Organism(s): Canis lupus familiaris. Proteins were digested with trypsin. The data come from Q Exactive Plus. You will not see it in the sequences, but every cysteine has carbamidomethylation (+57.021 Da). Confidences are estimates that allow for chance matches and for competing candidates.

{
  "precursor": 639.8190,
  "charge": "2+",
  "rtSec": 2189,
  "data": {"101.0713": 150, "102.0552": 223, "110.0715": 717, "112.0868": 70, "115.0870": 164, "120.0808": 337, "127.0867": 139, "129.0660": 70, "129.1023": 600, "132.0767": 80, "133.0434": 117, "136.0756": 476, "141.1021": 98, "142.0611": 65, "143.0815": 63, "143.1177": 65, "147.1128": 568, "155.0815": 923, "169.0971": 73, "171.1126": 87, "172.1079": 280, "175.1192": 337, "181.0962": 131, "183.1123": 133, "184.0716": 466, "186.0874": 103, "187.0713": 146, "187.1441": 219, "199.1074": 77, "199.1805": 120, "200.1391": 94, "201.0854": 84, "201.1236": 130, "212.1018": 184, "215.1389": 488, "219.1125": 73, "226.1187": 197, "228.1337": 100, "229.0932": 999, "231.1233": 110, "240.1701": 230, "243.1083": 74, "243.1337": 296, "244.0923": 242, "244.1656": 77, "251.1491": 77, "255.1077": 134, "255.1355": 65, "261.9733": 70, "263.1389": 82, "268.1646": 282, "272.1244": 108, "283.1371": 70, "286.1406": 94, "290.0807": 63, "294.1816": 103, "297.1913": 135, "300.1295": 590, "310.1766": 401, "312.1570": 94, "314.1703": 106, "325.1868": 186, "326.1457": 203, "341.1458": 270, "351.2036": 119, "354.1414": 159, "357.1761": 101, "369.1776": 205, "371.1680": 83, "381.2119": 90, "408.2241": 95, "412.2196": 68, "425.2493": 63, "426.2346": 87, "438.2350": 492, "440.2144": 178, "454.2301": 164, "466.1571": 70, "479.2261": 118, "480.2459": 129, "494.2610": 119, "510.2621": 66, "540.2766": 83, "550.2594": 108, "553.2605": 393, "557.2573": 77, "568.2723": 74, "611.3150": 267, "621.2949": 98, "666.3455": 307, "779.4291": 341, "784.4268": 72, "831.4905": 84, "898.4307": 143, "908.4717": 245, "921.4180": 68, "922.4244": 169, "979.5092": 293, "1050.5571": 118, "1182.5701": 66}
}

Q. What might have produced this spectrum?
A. NNAAELIDGAYK [near certain]

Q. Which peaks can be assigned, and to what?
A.
- b2, 229.09
- y1-18, 129.10
- b3, 300.13
- y1, 147.11
- y4, 438.24
- imm(Y), 136.08
- y2, 310.18
- y5, 553.26
- y7, 779.43
- y6, 666.35
- y9, 979.51
- y8, 908.47
- internal DGA, 244.09
- imm(E), 102.06
- b4-17, 354.14
- b9, 898.43
- internal AAE, 272.12
- internal AEL, 314.17
- internal IDGA, 357.18
- internal IDG, 286.14
- y3, 381.21
- b4, 371.17